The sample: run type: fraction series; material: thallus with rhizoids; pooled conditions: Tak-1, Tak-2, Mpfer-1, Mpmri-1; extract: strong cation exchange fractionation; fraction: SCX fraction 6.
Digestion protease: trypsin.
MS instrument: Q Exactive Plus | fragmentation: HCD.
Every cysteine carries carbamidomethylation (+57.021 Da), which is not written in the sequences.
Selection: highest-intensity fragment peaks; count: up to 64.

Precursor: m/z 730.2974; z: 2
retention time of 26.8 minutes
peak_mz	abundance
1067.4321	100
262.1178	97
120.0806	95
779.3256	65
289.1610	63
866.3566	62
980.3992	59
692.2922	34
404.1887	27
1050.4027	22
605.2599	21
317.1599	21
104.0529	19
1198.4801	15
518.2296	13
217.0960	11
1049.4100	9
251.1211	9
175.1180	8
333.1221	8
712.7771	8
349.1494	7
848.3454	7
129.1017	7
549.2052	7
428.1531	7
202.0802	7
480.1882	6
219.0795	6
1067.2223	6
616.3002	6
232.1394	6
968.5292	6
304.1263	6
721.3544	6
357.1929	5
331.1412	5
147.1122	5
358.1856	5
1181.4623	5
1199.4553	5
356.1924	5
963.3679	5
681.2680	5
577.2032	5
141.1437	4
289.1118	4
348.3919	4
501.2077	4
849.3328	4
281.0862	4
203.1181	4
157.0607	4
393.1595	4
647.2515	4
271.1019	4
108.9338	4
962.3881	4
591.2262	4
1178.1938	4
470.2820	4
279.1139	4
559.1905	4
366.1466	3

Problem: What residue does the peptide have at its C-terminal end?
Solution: Arginine (R)

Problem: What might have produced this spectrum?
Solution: GGFMSNSSSSNN[+0.9840]GGR [high, 99%]

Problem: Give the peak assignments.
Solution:
imm M 104.0529
imm F 120.0806
y1 175.1180
int. SN 202.0802
int. MS 219.0795
y2 232.1394
int. FM-CO 251.1211
b3 262.1178
int. SNS-H2O 271.1019
int. FM 279.1139
int. SNS 289.1118
y3 289.1610
int. MSN 333.1221
int. FMS 366.1466
b4 393.1595
y4 404.1887
b5 480.1882
y5-NH3 501.2077
y5 518.2296
b6-NH3 577.2032
y12-NH3(2+) 591.2262
y6 605.2599
b7 681.2680
y7 692.2922
y8 779.3256
y9-H2O 848.3454
y9-NH3 849.3328
y9 866.3566
y10-H2O 962.3881
y10-NH3 963.3679
y10 980.3992
y11-H2O 1049.4100
y11-NH3 1050.4027
y11 1067.4321
y12 1198.4801

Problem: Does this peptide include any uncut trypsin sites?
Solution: None.

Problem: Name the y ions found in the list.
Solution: y1, y2, y3, y4, y5, y6, y7, y8, y9, y10, y11 and y12.